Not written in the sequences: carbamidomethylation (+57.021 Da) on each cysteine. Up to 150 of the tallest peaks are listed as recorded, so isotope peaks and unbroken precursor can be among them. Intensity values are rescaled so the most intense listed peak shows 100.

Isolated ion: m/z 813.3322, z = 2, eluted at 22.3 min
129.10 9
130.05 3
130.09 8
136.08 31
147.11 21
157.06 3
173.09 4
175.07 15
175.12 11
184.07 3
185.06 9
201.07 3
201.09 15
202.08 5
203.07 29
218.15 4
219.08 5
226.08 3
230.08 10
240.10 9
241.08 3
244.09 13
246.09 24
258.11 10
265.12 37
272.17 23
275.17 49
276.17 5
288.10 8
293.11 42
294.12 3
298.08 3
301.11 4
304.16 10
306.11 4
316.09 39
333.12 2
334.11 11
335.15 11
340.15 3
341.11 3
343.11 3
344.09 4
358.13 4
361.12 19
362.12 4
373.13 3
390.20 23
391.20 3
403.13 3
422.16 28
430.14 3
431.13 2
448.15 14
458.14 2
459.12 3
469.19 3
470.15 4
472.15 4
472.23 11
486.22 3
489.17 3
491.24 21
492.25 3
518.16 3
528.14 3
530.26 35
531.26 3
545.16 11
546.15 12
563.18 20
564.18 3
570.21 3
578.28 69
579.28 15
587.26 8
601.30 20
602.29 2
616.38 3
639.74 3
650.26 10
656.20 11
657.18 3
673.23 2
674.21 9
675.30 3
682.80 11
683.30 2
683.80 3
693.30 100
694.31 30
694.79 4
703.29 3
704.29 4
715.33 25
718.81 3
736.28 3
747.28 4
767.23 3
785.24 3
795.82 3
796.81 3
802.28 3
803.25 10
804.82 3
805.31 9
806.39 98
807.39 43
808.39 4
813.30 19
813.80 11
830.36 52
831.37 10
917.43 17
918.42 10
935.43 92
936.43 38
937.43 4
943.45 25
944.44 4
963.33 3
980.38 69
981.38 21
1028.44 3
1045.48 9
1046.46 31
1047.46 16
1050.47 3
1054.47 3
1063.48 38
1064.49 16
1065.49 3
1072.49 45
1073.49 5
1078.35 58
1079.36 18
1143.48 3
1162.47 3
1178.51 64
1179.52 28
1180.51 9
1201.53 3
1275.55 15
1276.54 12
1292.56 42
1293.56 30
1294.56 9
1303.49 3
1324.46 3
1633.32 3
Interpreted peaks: y1 +K = 147.11; y2 +A = 218.15; y3 +G = 275.17; y4 +D = 390.20; y5 +T = 491.24; y6 +S = 578.28; y7 +D = 693.30; y8 +L = 806.39; y9 +E = 935.43; y10 +Q = 1063.48; y11 +D = 1178.51; y12 +N = 1292.56; b2 +DS = 203.07; b3 +M = 334.11; b4 +N = 448.15; b5 +D = 563.18; y1-H2O = 129.10; y1-NH3 = 130.09; y7-H2O = 675.30; y9-H2O = 917.43; y10-H2O = 1045.48; y10-NH3 = 1046.46; y13-H2O(2+) = 703.29; b2-H2O = 185.06; b3-H2O = 316.09; b4-H2O = 430.14; b5-H2O = 545.16; b5-NH3 = 546.15; b6-H2O = 673.23; b6-NH3 = 674.21; b7-NH3 = 803.25; a2 = 175.07; a3 = 306.11; prec-NH3(2+) = 804.82; internal-SM-H2O = 201.07; internal-SM = 219.08; internal-ND = 230.08; internal-QE-H2O = 240.10; internal-DQ = 244.09; internal-MN = 246.09; internal-QE = 258.11; internal-SMN = 333.12; internal-NDQ = 358.13; internal-MND = 361.12; internal-DQE = 373.13; internal-DQEL = 486.22; internal-MNDQ = 489.17; y3 13C = 276.17; internal-MND 13C = 362.12; y4 13C = 391.20; y5 13C = 492.25; b5 13C = 564.18; y7 13C = 694.31; y8 13C = 807.39; y8 13C2 = 808.39; y9 13C = 936.43; y9 13C2 = 937.43; y10-NH3 13C = 1047.46; y10 13C = 1064.49; y10 13C2 = 1065.49; y11 13C = 1179.52; y12 13C = 1293.56; y12 13C2 = 1294.56
Ranked matches:
1. DSMNDQELDSTDGAK 99%
Mods: none
Calculated mass: 1624.6523 Da
Error: -1.5 ppm
Cleavages seen: 13 of 14
Protein's organism: Homo sapiens
Precursor neutral mass: 1624.650 Da
Order not shown by the fragments: D1-S2

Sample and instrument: The sample was taken from Homo sapiens. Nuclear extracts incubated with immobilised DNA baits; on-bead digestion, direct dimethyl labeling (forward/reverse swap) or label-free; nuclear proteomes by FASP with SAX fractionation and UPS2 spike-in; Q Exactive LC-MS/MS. Sample conditions: strain: K562; treatment: none (nuclear proteome); extract: nuclear extract, FASP digest; method: label-free, SAX fractionation; fraction: SAX pH 3. Fragmentation used: HCD.